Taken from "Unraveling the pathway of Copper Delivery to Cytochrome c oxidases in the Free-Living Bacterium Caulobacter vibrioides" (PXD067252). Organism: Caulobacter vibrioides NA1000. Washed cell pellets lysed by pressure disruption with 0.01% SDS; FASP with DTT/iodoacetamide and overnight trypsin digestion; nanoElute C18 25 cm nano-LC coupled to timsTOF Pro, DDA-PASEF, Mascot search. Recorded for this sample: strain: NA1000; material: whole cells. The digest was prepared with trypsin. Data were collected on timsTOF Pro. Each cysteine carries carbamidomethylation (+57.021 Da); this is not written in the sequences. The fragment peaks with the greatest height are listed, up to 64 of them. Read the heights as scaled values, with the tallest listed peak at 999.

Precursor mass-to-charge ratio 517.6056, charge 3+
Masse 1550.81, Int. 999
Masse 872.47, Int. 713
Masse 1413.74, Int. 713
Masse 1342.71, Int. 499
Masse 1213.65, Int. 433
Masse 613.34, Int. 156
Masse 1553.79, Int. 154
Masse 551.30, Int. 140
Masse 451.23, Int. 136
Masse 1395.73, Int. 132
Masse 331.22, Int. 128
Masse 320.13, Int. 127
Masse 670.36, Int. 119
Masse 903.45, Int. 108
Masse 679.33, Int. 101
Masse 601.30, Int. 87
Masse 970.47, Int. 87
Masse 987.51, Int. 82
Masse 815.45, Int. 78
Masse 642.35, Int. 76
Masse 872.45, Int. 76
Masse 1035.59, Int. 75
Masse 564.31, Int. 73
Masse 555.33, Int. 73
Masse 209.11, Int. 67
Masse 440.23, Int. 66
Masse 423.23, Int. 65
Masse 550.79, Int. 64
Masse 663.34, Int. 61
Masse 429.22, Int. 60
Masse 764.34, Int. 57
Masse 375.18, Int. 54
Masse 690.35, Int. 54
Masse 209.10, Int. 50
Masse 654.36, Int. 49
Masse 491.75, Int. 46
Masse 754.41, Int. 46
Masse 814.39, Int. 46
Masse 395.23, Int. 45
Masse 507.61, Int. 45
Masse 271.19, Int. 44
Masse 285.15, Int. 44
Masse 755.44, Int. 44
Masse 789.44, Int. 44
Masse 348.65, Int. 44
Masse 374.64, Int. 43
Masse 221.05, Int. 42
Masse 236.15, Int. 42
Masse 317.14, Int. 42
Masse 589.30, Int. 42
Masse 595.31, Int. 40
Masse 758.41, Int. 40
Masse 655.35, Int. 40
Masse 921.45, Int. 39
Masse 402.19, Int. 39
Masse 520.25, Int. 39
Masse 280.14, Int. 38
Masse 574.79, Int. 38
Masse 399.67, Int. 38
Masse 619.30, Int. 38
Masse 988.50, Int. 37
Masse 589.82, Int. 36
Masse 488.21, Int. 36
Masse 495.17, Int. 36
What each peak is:
331.22 y2
815.45 y7
872.47 y8
987.51 y9
550.79 y10^2
1213.65 y11
1342.71 y12
1413.74 y13
451.23 b4
564.31 b5
679.33 b6
921.45 b9
429.22 y3-NH3
613.34 y5-NH3
670.36 y6-NH3
970.47 y9-NH3
663.34 y12-NH3^2
1395.73 y13-H2O
320.13 b3-H2O
903.45 b9-H2O
1550.81 precursor
Putative peptide: HAEILDGQGALDRR (confidence 99%)
PTMs: none; Formula: C64H107N23O22; Theoretical neutral mass: 1549.7961 Da; Precursor mass error: -0.7 ppm; Protein: alpha-L-rhamnosidase (CCNA_01029, A0A0H3C8G4)